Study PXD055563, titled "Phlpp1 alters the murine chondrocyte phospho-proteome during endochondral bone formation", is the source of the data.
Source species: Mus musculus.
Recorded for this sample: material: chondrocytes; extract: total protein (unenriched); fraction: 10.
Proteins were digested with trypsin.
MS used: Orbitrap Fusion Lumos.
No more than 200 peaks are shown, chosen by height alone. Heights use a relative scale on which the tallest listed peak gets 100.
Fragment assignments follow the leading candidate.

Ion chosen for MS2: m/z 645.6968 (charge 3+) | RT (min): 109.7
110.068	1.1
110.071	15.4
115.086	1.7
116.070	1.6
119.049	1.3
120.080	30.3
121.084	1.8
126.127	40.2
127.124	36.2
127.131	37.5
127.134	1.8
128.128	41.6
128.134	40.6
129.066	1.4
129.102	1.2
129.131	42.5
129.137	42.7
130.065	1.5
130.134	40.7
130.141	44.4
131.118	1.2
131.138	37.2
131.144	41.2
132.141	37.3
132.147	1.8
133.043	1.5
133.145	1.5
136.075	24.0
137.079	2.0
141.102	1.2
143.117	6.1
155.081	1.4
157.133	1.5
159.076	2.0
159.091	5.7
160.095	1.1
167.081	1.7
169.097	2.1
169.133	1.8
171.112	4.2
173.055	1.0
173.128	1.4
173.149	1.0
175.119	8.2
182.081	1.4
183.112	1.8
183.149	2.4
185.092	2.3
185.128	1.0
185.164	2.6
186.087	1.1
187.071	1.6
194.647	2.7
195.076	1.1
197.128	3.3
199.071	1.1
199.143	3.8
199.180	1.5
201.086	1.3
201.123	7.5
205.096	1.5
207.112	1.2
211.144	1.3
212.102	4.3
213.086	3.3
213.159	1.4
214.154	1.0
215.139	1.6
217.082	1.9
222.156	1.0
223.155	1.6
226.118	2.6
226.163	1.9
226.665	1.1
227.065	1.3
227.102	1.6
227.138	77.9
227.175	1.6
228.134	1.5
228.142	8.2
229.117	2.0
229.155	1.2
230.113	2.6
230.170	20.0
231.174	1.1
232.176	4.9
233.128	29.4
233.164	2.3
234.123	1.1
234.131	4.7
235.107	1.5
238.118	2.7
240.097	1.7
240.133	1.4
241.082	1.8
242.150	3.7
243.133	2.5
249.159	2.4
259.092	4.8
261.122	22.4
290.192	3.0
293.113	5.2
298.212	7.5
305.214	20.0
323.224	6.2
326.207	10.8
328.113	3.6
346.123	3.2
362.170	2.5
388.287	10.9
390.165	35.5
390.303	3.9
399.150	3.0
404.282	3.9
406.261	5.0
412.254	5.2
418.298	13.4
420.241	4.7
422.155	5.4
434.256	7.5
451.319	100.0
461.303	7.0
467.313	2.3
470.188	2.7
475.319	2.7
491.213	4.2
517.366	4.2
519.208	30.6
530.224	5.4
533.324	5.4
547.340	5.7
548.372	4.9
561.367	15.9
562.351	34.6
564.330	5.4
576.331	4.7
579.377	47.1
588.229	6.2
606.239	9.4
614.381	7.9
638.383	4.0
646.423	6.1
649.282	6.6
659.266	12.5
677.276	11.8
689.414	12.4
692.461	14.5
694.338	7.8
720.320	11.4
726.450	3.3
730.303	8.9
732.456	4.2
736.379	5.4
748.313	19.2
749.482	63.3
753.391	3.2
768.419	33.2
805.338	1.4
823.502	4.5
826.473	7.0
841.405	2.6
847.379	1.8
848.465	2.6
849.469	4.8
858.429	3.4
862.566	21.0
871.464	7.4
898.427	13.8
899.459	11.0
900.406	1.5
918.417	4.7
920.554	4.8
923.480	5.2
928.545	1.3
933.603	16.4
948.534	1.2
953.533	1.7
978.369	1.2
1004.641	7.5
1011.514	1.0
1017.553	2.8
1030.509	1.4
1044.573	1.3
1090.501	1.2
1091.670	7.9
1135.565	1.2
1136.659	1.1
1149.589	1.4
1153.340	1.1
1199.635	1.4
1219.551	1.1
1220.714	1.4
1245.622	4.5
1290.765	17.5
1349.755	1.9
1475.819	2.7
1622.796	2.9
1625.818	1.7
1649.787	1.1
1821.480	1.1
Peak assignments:
mz,ion
451.32,y1 +K[TMTpro]
226.16,y1^2
579.38,y2 +Q
290.19,y2^2
692.46,y3 +L
749.48,y4 +G
862.57,y5 +I
933.60,y6 +A
1004.64,y7 +A
1091.67,y8 +S
1220.71,y9 +E
1349.76,y10 +E
227.14,b2 +[Acetyl]-AL
326.21,b3 +V
561.37,y2-18
562.35,y2-17
732.46,y4-17
199.14,a2
298.21,a3
212.10,internal SAA-18
230.11,internal SAA
242.15,internal AIG
328.11,internal EES-18
346.12,internal EES
390.17,internal PYE
412.25,internal IGLQ
422.16,internal YEE
519.21,internal PYEE
606.24,internal PYEES
677.28,internal PYEESA
136.08,imm. Y
305.21,tag ion
126.13,tag reporter
127.12,tag reporter
127.13,tag reporter
127.13,tag reporter
128.13,tag reporter
128.13,tag reporter
129.13,tag reporter
129.14,tag reporter
130.13,tag reporter
130.14,tag reporter
131.14,tag reporter
131.14,tag reporter
132.14,tag reporter
132.15,tag reporter
133.15,tag reporter
137.08,imm. Y iso1
226.67,y1^2 iso1
228.14,b2 iso1
Ranked matches:
- [Acetyl]-ALVPYEESAAIGLQK[TMTpro]: 0.99
Modifications: acetylation on the N-terminus and a TMTpro tag on K15
Molecular formula: C82[13C]7H144N18[15N]2O27
Cleavages seen: 12 of 14
Precursor neutral mass: 1934.069 Da
Order not fixed by the main ion series: A1-L2, P4-Y5